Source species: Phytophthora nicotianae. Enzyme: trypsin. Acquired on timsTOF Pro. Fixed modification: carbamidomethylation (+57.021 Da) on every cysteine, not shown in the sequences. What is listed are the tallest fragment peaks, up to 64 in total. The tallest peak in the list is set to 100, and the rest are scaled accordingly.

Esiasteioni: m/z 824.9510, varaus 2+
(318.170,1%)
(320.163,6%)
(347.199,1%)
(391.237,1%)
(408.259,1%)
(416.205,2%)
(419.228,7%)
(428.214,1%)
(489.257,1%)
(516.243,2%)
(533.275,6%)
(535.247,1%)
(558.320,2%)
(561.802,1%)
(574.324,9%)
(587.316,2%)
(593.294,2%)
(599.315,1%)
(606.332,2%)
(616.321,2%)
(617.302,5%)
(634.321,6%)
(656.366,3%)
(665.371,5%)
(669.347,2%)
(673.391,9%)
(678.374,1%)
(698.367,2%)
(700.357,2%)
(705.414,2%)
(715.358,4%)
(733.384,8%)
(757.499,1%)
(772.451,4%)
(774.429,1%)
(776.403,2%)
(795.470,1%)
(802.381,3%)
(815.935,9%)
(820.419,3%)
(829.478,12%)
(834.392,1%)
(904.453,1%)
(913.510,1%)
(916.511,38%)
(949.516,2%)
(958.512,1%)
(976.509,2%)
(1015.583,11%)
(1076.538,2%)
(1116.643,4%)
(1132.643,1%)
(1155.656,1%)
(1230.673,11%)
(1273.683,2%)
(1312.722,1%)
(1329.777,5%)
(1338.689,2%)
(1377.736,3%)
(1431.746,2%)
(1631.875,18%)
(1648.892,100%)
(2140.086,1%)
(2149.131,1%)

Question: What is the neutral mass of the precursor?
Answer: 1647.887 Da, where the mass equals 2 times (m/z − 1.00728).

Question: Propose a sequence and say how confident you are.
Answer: YGVVNTVSGVVGAVAEK, 99%

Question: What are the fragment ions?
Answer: 347.199 -> y3+; 574.324 -> y6+; 673.391 -> y7+; 772.451 -> y8+; 829.478 -> y9+; 916.511 -> y10+; 1015.583 -> y11+; 1116.643 -> y12+; 1230.673 -> y13+; 665.371 -> y14++; 320.163 -> b3+; 419.228 -> b4+; 533.275 -> b5+; 634.321 -> b6+; 733.384 -> b7+; 820.419 -> b8+; 976.509 -> b10+; 656.366 -> y7-NH3+; 1312.722 -> y14-NH3+; 516.243 -> b5-NH3+; 616.321 -> b6-H2O+; 617.302 -> b6-NH3+; 958.512 -> b10-H2O+; 391.237 -> a4+; 815.935 -> prec-H2O++; 1648.892 -> prec+